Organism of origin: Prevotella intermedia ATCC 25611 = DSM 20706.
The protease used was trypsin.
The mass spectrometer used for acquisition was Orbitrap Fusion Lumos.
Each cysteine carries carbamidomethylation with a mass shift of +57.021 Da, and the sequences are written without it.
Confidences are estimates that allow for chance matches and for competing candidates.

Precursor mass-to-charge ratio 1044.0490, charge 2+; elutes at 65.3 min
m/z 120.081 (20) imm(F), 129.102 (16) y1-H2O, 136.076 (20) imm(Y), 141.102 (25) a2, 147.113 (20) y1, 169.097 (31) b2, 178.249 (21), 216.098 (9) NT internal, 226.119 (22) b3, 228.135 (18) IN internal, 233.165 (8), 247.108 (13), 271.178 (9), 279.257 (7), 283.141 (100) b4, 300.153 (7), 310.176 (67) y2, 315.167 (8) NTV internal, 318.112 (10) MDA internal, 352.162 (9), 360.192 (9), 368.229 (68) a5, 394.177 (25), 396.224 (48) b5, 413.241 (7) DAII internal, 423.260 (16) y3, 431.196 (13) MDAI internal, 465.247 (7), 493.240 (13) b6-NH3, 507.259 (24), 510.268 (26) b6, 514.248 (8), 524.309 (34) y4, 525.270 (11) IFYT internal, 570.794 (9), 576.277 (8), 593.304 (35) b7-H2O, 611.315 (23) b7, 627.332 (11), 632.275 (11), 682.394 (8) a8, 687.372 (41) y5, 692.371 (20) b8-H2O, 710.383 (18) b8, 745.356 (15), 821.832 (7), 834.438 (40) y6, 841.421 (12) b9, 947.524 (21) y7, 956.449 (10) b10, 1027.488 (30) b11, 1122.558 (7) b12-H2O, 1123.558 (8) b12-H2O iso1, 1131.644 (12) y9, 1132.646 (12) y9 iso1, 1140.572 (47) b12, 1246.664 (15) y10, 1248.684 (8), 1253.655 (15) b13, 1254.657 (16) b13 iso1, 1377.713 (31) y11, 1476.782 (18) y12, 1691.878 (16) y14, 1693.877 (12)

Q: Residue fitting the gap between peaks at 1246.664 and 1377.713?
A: It works out to 131.049, which fits methionine (M) (residue mass 131.040).

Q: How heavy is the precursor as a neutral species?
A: From (m/z − 1.00728) × 2 we get 2086.083 Da.

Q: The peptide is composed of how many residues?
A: It contains 19 residues.

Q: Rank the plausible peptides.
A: PAGGINTVMDAIIFYTIYK - 0.99

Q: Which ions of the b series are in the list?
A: b2, b3, b4, b5, b6, b7, b8, b9, b10, b11, b12 and b13.

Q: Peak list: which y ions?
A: y1, y2, y3, y4, y5, y6, y7, y9, y10, y11, y12 and y14.

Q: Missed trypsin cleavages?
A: Zero.

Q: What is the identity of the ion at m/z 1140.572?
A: The peak at m/z 1140.572 is assigned to b12, which represents the first 12 residues (PAGGINTVMDAI), charge 1+.